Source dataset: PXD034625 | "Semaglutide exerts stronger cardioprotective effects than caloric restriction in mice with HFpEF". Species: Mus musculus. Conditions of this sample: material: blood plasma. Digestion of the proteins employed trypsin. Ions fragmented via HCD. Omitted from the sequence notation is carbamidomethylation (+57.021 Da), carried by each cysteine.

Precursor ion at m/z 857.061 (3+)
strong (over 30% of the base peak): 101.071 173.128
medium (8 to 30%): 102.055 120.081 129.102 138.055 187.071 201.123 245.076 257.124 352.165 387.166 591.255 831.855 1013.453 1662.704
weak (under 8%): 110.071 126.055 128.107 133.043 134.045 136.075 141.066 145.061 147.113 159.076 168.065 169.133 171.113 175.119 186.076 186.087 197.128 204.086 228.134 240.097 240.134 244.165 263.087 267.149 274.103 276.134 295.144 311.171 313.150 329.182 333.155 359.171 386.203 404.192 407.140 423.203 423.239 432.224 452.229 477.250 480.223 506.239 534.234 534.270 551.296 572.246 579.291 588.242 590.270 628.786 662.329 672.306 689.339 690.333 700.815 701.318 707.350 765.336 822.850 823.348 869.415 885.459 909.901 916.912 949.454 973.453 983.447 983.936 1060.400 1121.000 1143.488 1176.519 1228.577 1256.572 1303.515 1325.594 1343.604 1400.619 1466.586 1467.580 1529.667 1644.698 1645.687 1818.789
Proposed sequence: TVQGAFFGVPVYKDHENCISGED - secure
Mods: only the fixed ones; Elemental formula: C113H165N29O38S; Bond coverage: 11 of 22; Protein match: Pregnancy zone protein (Pzp, Q61838); Residues: 625-647; Taxon: Mus musculus; Measured neutral mass: 2568.161 Da; Residues the ladder does not order: T1-V2, A5-F7, G8-V9, P10-V11, K13-D14, H15-I19, S20-G21
Ions assigned: 101.07 imm Q; 102.06 imm E; 110.07 imm H; 120.08 imm F; 133.04 imm C(cam); 134.05 y1; 136.08 imm Y; 145.06 SG internal; 159.08 GE-CO internal; 169.13 VP-CO internal; 173.13 a2; 186.09 QG internal; 187.07 GE internal; 197.13 VP internal; 201.12 b2; 228.13 VQ internal; 245.08 y2-H2O; 257.12 QGA internal; 263.09 y2; 267.15 FF-CO internal; 274.10 SGE internal; 276.13 GAF internal; 295.14 FF internal; 311.17 b3-H2O; 329.18 b3; 352.17 FFG internal; 386.20 b4; 404.19 QGAF internal; 407.14 y4; 423.20 GAFF internal; 822.85 y14-H2O 2+; 823.35 y14-NH3 2+; 831.86 y14 2+; 909.90 y16 2+; 1060.40 y9; 1121.00 y20 2+; 1176.52 y21-NH3 2+; 1303.52 y11; 1466.59 y12; 1467.58 y12 M+1; 1644.70 y14-H2O; 1645.69 y14-NH3; 1662.70 y14; 1818.79 y16